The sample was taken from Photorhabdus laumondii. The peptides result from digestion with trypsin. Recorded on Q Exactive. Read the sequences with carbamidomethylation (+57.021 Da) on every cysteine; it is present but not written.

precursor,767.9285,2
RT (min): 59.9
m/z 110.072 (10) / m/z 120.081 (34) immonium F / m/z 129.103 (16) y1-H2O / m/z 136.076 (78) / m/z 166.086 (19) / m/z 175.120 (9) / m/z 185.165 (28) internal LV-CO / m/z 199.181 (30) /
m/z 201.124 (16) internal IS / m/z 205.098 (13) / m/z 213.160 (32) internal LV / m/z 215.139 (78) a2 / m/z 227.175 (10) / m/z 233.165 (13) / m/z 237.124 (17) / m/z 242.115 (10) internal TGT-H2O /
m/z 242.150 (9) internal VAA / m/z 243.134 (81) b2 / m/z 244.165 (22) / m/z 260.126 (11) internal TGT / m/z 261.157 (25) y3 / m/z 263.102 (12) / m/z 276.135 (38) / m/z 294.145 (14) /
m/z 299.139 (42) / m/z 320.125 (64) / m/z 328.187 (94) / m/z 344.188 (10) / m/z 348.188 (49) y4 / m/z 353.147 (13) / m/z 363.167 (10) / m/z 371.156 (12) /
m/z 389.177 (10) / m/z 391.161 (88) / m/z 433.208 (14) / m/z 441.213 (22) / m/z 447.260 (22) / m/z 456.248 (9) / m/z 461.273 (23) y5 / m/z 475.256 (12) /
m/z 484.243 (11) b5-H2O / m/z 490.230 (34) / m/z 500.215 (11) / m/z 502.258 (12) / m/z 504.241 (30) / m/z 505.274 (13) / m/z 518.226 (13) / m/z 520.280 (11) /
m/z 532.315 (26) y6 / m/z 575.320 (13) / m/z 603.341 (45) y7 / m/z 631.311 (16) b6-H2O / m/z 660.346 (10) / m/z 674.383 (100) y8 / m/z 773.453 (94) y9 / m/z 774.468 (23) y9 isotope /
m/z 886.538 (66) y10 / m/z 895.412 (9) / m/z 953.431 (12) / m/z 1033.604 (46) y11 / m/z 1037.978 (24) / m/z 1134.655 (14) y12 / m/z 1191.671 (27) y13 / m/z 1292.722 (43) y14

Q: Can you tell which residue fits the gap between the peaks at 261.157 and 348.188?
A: Here the gap is 87.031, a match for serine (S) with its residue mass of 87.032.

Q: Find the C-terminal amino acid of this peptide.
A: Lysine (K).

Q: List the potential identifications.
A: IETGTFLVAAAISGGK (prob. 0.99)